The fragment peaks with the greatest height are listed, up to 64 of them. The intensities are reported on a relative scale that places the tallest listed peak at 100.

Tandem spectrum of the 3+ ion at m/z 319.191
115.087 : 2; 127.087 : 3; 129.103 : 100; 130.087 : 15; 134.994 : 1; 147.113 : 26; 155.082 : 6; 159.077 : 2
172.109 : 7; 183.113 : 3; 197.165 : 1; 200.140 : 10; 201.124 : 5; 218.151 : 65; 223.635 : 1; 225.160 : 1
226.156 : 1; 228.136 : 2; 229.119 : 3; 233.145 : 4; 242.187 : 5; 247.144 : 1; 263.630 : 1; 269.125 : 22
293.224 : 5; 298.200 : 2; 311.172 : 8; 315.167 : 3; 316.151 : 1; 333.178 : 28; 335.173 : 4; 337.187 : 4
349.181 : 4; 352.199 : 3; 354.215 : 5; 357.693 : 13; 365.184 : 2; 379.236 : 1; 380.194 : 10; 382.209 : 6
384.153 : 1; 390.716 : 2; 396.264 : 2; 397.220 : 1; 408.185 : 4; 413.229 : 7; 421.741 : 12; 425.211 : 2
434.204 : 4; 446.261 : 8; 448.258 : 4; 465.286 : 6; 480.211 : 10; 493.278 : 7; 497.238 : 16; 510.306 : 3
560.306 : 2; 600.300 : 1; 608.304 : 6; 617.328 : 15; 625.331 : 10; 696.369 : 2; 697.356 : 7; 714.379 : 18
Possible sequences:
  LKPGNLDAK (almost certain)
PTMs: none; Monoisotopic mass: 954.5498 Da; Share of listed intensity explained: 79%; Backbone bonds with an ion: 8 of 8; From protein: Protein Smaug homolog 1 (SAMD4A, Q9UPU9); Protein positions: 90-98; Observed mass: 954.551 Da; Residues whose order the peaks leave open: none
What each peak is:
115.087 : 2 = unassigned; 127.087 : 3 = int PG-28; 129.103 : 100 = y1-18; 130.087 : 15 = y1-17; 134.994 : 1 = unassigned; 147.113 : 26 = y1; 155.082 : 6 = int PG; 159.077 : 2 = unassigned
172.109 : 7 = unassigned; 183.113 : 3 = unassigned; 197.165 : 1 = unassigned; 200.140 : 10 = y2-18; 201.124 : 5 = y2-17; 218.151 : 65 = y2; 223.635 : 1 = y4^2; 225.160 : 1 = b2-17
226.156 : 1 = int KP; 228.136 : 2 = int NL; 229.119 : 3 = int LD; 233.145 : 4 = unassigned; 242.187 : 5 = b2; 247.144 : 1 = b5-17^2; 263.630 : 1 = unassigned; 269.125 : 22 = int PGN
293.224 : 5 = unassigned; 298.200 : 2 = unassigned; 311.172 : 8 = unassigned; 315.167 : 3 = y3-18; 316.151 : 1 = y3-17; 333.178 : 28 = y3; 335.173 : 4 = unassigned; 337.187 : 4 = unassigned
349.181 : 4 = y7-17^2; 352.199 : 3 = unassigned; 354.215 : 5 = unassigned; 357.693 : 13 = y7^2; 365.184 : 2 = unassigned; 379.236 : 1 = b4-17; 380.194 : 10 = unassigned; 382.209 : 6 = int PGNL
384.153 : 1 = unassigned; 390.716 : 2 = unassigned; 396.264 : 2 = b4; 397.220 : 1 = int KPGN; 408.185 : 4 = unassigned; 413.229 : 7 = y8-17^2; 421.741 : 12 = y8^2; 425.211 : 2 = unassigned
434.204 : 4 = unassigned; 446.261 : 8 = y4; 448.258 : 4 = unassigned; 465.286 : 6 = unassigned; 480.211 : 10 = unassigned; 493.278 : 7 = b5-17; 497.238 : 16 = int PGNLD; 510.306 : 3 = b5
560.306 : 2 = y5; 600.300 : 1 = y6-17; 608.304 : 6 = unassigned; 617.328 : 15 = y6; 625.331 : 10 = unassigned; 696.369 : 2 = y7-18; 697.356 : 7 = y7-17; 714.379 : 18 = y7

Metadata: In terms of species, the sample is from Homo sapiens. Peptide fragmentation: HCD.